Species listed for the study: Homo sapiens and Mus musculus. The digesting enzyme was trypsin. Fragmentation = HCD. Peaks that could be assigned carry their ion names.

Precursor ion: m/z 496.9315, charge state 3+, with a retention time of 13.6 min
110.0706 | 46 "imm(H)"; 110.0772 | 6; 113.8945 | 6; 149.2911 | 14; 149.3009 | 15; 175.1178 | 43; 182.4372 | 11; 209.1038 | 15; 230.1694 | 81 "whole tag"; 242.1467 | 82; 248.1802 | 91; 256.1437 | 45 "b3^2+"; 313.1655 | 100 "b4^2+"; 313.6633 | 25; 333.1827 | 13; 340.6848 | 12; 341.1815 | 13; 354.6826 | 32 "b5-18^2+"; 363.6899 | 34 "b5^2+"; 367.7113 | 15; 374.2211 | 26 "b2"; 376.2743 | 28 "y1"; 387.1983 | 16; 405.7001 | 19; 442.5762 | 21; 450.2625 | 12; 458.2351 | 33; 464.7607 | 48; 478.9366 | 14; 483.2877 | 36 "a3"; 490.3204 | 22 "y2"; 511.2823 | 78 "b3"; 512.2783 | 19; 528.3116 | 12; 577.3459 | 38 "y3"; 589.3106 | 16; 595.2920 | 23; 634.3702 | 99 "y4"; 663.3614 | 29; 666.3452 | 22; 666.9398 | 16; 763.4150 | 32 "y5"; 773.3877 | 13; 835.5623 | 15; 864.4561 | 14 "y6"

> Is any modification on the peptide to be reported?
Modified: yes (a TMT 6/10/11-plex tag on the N-terminus and a TMT 6/10/11-plex tag on K10).

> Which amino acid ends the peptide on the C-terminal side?
That is lysine (K).

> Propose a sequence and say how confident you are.
(+229.16)-GSHNTEGSNK(+229.16)
Confidence: 99%
Lower-ranked matches: none found